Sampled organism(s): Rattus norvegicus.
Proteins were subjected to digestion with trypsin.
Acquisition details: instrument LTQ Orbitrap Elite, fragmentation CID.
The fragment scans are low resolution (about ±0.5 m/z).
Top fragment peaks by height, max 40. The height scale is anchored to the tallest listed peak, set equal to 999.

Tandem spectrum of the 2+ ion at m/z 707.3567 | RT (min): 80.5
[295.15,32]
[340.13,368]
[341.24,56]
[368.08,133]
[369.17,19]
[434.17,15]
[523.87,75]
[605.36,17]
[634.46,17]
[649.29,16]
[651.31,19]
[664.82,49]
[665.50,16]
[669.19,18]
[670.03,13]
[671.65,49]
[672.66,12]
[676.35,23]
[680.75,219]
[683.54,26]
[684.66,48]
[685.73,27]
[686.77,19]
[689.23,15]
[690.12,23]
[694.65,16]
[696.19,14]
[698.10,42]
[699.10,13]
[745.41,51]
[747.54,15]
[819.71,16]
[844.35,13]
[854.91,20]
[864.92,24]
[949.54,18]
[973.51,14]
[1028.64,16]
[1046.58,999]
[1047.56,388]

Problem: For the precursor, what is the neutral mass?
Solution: 1412.699 Da, where the mass equals 2 times (m/z − 1.00728).

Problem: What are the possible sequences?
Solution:
- (+57.02)-FYPSDITVTWK, probability 0.85

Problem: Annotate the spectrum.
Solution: 1046.58 y9+, 523.87 y9++, 368.08 b2+, 340.13 a2+, 369.17 b2+ isotope, 1047.56 y9+ isotope